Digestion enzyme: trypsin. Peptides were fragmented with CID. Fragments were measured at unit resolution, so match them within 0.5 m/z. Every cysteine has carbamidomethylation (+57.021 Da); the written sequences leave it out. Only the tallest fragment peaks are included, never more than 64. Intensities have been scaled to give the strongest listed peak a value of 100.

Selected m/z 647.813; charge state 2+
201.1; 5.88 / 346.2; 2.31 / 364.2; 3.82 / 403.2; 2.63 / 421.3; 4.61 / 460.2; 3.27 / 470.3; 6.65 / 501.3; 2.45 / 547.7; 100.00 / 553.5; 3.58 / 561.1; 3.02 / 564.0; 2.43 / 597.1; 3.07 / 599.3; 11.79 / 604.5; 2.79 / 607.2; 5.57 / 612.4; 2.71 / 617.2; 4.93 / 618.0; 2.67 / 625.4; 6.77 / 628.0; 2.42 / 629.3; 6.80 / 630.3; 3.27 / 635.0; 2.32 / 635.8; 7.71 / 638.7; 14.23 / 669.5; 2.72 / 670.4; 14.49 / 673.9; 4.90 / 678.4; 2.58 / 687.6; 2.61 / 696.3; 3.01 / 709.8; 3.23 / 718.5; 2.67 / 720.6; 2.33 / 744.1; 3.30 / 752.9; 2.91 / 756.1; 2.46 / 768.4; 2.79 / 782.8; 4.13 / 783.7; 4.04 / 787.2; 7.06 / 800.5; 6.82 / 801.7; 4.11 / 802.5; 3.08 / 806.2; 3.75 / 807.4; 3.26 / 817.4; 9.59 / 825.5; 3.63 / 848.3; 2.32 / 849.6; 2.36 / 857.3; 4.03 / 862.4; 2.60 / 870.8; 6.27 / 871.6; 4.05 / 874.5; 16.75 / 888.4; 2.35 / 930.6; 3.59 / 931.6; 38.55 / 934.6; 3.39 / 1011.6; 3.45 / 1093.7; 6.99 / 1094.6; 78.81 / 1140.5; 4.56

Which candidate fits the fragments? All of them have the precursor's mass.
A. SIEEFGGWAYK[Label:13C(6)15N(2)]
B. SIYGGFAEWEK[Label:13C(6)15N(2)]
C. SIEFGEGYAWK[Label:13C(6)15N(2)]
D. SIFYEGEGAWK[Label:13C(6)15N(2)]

Option B.

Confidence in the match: 99%
Explained peaks: 547.7: y9++, 1094.6: y9, 931.6: y8, 874.5: y7, 670.4: y5, 638.7: prec-H2O++, 599.3: y4, 817.4: y6, 800.5: y6-NH3, 625.4: b6, 470.3: y3, 201.1: b2, 421.3: b4, 1140.5: b10, 364.2: b3, 825.5: b8, 1011.6: b9, 460.2: b5-H2O, 696.3: b7, 403.2: b4-H2O, 678.4: b7-H2O, 346.2: b3-H2O